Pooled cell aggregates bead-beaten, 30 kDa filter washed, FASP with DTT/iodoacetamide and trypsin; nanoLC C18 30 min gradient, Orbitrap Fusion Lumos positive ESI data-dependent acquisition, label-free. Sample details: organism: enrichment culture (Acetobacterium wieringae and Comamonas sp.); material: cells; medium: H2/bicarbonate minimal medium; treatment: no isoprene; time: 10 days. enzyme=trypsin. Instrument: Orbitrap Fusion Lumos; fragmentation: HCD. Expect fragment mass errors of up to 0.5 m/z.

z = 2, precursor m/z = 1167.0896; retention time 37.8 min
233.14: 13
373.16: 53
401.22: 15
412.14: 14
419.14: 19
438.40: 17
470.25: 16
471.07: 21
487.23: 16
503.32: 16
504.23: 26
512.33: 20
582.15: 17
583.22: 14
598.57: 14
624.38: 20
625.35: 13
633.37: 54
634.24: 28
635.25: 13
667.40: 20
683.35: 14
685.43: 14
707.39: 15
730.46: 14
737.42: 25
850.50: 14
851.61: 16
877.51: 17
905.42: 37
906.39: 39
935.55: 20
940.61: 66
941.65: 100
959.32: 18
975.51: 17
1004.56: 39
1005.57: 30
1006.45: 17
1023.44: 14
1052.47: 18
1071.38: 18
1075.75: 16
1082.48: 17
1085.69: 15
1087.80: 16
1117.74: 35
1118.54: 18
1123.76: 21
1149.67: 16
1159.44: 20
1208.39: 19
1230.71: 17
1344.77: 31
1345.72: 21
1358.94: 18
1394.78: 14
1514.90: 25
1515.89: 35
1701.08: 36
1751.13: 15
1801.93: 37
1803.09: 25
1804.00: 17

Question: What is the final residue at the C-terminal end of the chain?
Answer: That is lysine (K).

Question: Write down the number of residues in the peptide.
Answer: Residues: 22.

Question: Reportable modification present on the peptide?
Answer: No reportable modification.

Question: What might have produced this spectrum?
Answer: MTEGITGEGLNIIVGSQPYPEK, high

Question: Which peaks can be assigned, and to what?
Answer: 633.37: y5 or b6; 373.16: y3; 1004.56: y9; 1801.93: y17; 905.42: y8; 1701.08: y16; 1117.74: y10; 1344.77: y12; 1005.57: y9 M+1; 504.23: a5; 1514.90: y14; 1803.09: y17 M+1; 1345.72: y12 M+1; 419.14: b4; 1118.54: y10 M+1; 1230.71: y11; 401.22: b4-H2O; 1085.69: b11-H2O; 233.14: b2

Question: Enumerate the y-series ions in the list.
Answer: y3, y8, y9, y10, y11, y12, y14, y16 and y17.

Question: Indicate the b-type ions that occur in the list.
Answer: b2 and b4.